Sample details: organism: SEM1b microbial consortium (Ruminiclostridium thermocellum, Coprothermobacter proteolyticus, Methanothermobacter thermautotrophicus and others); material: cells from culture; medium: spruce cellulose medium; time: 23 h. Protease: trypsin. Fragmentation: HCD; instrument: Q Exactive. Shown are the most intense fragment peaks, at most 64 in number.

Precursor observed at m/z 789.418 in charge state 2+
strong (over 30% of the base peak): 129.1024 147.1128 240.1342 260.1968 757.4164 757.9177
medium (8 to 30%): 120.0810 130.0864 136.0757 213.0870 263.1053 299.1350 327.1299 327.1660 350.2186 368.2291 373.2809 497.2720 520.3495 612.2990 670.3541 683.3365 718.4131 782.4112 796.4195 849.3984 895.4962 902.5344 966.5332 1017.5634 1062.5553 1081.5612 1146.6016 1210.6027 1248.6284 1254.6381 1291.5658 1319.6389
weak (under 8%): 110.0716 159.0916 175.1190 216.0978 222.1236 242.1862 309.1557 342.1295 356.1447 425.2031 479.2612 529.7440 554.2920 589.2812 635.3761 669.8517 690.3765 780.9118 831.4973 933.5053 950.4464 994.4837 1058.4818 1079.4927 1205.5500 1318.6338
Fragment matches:
imm(F)	120.08
y1-H2O+	129.10
y1-NH3+	130.09
y1+	147.11
b2-H2O+	222.12
b2+	240.13
y2-H2O+	242.19
y2+	260.20
b3-H2O+	350.22
b3+	368.23
y3+	373.28
b4-H2O+	479.26
b4+	497.27
y4+	520.35
b9++	529.74
b5+	612.30
y5+	635.38
y11++	669.85
y11++ 13C	670.35
b6+	683.34
y6-CH4SO+	718.41
prec-CH4SO++	757.42
prec-CH4SO++ 13C	757.92
y6+	782.41
b7+	796.42
y7-CH4SO+	831.50
y7+	895.50
y8-CH4SO+	902.53
y8+	966.53
b9-CH4SO+	994.48
y9-CH4SO+	1017.56
b9+	1058.48
y9+	1081.56
y10-CH4SO+	1146.60
b10+	1205.55
y10+	1210.60
b11-CH4SO+	1254.64
b11+	1318.63
b11+ 13C	1319.64
Candidate: (pyro)-QKKEDALM(ox)DFLLK
Estimated probability: 99%
Modifications: cyclisation to pyroglutamate on the N-terminus and oxidation on M8
Chemical formula: C71H116N16O22S
Observed mass: 1576.821 Da